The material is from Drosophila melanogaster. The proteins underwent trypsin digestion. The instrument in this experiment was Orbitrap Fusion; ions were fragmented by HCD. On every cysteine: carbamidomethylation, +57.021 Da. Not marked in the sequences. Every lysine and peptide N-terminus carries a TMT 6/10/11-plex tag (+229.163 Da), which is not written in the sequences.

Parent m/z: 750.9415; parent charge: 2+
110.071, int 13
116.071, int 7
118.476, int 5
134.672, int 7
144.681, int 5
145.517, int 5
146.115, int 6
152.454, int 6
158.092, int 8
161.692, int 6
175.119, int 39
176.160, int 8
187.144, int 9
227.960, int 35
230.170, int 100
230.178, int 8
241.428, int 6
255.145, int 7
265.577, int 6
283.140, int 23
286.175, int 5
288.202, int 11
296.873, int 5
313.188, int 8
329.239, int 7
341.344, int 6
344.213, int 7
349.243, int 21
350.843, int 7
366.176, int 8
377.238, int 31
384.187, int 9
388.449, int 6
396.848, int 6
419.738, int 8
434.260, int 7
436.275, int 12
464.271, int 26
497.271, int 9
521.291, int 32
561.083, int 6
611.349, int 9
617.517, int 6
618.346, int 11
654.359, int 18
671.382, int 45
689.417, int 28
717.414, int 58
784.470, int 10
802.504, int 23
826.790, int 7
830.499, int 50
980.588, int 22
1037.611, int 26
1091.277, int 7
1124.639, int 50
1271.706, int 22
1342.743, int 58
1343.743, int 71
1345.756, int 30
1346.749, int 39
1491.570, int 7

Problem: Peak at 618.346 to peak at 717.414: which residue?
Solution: A gap of 99.068 fits valine (V), residue mass 99.068.

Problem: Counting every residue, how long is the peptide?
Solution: Its length is 12 residues.

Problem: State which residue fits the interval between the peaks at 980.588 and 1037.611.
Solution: The difference is 57.023, which corresponds to glycine (G), residue mass 57.021.

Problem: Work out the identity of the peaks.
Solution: 175.119 is y1; 288.202 is y2; 671.382 is y6; 784.470 is y7; 980.588 is y9; 1037.611 is y10; 1124.639 is y11; 377.238 is b1; 464.271 is b2; 521.291 is b3; 618.346 is b4; 717.414 is b5; 830.499 is b6; 158.092 is y1-NH3; 654.359 is y6-NH3; 349.243 is a1; 436.275 is a2; 689.417 is a5; 802.504 is a6; 283.140 is internal PGQ; 384.187 is internal PGQT; 497.271 is internal PGQTL; 230.170 is cleaved tag

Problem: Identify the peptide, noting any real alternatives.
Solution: FSGPVIPGQTLR
Probability correct: 99%

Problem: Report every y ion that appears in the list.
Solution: y1, y2, y6, y7, y9, y10 and y11.